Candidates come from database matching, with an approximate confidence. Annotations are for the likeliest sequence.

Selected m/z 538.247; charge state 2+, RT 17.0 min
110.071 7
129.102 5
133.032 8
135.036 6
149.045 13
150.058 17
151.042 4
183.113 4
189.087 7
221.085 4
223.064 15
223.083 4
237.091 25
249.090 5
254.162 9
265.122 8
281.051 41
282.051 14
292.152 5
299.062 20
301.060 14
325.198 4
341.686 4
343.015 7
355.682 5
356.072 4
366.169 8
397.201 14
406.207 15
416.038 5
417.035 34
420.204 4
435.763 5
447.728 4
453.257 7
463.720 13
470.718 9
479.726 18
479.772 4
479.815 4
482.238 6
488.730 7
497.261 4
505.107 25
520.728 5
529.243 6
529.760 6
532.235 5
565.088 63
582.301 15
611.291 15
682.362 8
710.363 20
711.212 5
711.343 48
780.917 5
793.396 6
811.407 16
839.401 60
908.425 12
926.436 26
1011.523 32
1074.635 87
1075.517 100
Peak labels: 150.058 y1, 237.091 y2, 254.162 b2, 325.198 b3, 453.257 b4, 582.301 b5, 711.343 b6, 839.401 b7, 420.204 b7++, 926.436 b8, 463.720 b8++, 908.425 b8-H2O, 811.407 a7, 529.243 prec-H2O++
Proposed sequence: RPAQEEQSM 99%
Modified residues: none; Theoretical neutral mass: 1074.4764 Da; Matched intensity: 27%; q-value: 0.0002; Species: Homo sapiens; Order not fixed by the main ion series: R1-P2

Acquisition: Sample organism: Homo sapiens. Sample conditions: material: primary tumor tissue (large intestine); clinical group: colorectal adenocarcinoma; extract: HLA class I peptides (W6/32 immunoprecipitation). Data were acquired on peptides that had not been treated with a protease. The instrument in this experiment was Orbitrap Ascend.